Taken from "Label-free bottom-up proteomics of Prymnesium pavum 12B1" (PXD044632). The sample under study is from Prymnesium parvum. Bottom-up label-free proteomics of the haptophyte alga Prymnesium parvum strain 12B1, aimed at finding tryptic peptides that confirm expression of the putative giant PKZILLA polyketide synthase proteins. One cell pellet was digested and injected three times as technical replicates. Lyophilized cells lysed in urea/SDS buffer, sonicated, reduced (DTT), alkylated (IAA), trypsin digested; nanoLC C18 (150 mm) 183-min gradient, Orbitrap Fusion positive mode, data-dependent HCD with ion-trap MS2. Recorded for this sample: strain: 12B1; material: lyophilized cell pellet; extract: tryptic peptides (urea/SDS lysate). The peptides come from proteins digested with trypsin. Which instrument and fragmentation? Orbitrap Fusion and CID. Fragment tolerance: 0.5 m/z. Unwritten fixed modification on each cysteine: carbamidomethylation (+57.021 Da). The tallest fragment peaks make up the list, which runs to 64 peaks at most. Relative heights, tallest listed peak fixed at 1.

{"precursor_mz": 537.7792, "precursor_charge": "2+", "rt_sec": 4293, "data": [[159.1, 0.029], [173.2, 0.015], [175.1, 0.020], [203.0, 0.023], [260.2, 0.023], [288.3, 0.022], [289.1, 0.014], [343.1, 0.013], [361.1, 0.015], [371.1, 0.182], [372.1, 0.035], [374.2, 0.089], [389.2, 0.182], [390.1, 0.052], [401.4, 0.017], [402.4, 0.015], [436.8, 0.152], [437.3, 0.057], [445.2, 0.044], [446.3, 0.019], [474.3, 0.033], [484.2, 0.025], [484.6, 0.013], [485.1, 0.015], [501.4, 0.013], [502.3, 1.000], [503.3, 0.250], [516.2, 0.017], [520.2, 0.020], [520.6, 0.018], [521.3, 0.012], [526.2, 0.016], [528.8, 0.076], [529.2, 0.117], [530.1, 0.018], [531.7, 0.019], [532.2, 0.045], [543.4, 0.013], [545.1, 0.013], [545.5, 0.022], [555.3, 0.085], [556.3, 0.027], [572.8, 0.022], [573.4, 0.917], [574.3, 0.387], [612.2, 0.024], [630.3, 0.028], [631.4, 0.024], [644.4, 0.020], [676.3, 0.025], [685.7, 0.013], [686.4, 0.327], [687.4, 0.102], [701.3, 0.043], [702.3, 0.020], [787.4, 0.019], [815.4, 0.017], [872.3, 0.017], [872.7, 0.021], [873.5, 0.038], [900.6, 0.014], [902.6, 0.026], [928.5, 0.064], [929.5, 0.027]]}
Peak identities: 260.2 y2 +IK, 374.2 y3 +N, 445.2 y4 +A, 573.4 y6 +AG, 686.4 y7 +I, 872.7 y8 +W, 436.8 y8^2, 203.0 b2 +DS, 389.2 b3 +W, 630.3 b6 +IAG, 701.3 b7 +A, 815.4 b8 +N, 928.5 b9 +I, 371.1 b3-H2O, 484.2 b4-H2O, 555.3 b5-H2O, 612.2 b6-H2O, 175.1 a2, 474.3 a4, 502.3 y5 or b4, 528.8 precursor-H2O^2, 159.1 imm W, 390.1 b3+i, 574.3 y6+i, 687.4 y7+i, 702.3 b7+i, 929.5 b9+i
Best match: DSWIAGANIK - 0.99
Modifications: none | Precursor error: -6.2 ppm | Cleavages seen: 7 of 9 | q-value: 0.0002 | Protein: enoyl-CoA hydratase (AB1Y20_000089, A0AB34K5D5) | Protein's organism: Prymnesium parvum | Order not shown by the fragments: D1-S2, A5-G6